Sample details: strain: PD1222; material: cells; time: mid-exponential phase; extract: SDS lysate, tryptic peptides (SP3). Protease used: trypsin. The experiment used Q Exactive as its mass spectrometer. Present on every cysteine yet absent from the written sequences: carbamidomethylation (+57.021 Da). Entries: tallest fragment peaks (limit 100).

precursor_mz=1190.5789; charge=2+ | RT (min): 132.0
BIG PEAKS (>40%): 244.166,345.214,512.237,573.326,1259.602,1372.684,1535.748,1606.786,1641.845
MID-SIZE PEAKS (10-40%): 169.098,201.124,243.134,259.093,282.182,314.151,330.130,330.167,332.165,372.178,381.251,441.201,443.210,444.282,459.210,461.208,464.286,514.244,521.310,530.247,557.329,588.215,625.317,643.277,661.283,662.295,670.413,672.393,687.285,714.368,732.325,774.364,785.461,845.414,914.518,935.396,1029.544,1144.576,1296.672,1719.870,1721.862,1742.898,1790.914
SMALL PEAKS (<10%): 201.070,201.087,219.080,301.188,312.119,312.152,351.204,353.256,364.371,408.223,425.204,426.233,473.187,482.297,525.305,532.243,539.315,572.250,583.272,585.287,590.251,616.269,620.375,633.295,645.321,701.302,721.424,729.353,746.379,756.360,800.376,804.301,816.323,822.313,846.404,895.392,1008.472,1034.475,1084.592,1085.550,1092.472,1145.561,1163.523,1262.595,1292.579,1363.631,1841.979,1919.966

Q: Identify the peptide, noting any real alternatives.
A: MSLEEAIAYIDDDELVEVTPK
Assignment confidence: 0.99
Not ruled out: none in contention

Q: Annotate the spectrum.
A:
mz,ion
201.070,b2-H2O
201.087,internal EA
201.124,internal SL
219.080,b2
243.134,internal LE
244.166,y2
259.093,internal EE
312.119,internal EEA-H2O
314.151,b3-H2O
330.130,internal EEA
330.167,internal SLE
332.165,b3
345.214,y3
372.178,internal LEE
444.282,y4
459.210,internal SLEE
461.208,b4
473.187,internal DDEL
573.326,y5
590.251,b5
633.295,a6
643.277,b6-H2O
661.283,b6
672.393,y6
746.379,a7
756.360,b7-H2O
774.364,b7
845.414,b8
914.518,y8
1008.472,b9
1029.544,y9
1144.576,y10
1259.602,y11
1372.684,y12
1535.748,y13
1606.786,y14
1719.870,y15
1790.914,y16
1919.966,y17

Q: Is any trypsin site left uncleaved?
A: No, none.

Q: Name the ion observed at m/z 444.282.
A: The peak at m/z 444.282 comes from y4, that is, the last 4 residues (VTPK), charge 1+.

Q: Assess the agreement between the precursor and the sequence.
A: By calculation the m/z is 1190.5774, which means an error of +1.2 ppm.